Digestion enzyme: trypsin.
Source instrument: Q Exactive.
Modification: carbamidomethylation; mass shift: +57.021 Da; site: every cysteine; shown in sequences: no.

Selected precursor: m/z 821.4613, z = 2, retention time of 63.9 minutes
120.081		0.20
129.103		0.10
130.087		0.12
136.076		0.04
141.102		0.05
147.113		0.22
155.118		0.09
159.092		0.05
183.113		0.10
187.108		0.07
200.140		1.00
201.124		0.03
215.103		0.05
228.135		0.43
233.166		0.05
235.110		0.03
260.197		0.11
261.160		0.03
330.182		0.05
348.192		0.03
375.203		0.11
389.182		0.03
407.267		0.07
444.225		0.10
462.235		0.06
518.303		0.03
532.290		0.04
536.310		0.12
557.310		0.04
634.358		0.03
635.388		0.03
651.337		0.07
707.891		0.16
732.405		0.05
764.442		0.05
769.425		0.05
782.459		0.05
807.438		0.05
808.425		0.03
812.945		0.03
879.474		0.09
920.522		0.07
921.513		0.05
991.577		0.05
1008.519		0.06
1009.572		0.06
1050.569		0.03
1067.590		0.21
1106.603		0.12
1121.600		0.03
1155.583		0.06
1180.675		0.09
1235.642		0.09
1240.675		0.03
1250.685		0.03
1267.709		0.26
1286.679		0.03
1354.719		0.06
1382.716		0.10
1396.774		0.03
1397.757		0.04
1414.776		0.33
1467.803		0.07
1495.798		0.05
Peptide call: NIFSIFLRDEFIK (prob. 99%)
PTMs: none | Chemical formula: C79H120N18O20 | Calculated monoisotopic mass: 1640.8926 Da | Precursor error: +9.4 ppm | Matched intensity: 83% | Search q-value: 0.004 | Measured neutral mass: 1640.908 Da
Annotation: 200.14 (a2); 228.14 (b2); 1414.78 (y11); 1267.71 (y10); 147.11 (y1); 1067.59 (y8); 120.08 (imm F); 707.89 (y11^2+); 130.09 (y1-NH3); 1106.60 (b9); 536.31 (y4); 260.20 (y2); 375.20 (b3); 183.11 (int. SI-H2O); 444.23 (b4-H2O); 1382.72 (b11); 129.10 (y1-H2O); 1235.64 (b10); 1180.68 (y9); 651.34 (y5); 407.27 (y3); 1467.80 (a12); 920.52 (y7); 462.24 (b4); 1354.72 (a11); 330.18 (int. IFS-H2O); 991.58 (b8); 233.17 (int. IF-CO); 807.44 (y6); 1495.80 (b12); 1397.76 (y11-NH3); 557.31 (b5-H2O); 532.29 (int. FLRD); 812.95 (parent-NH3^2+); 201.12 (int. SI); 235.11 (int. FS); 1250.69 (y10-NH3); 348.19 (int. IFS); 518.30 (y4-H2O); 1050.57 (y8-NH3); 261.16 (int. IF); 634.36 (y10^2+); 1396.77 (y11-H2O)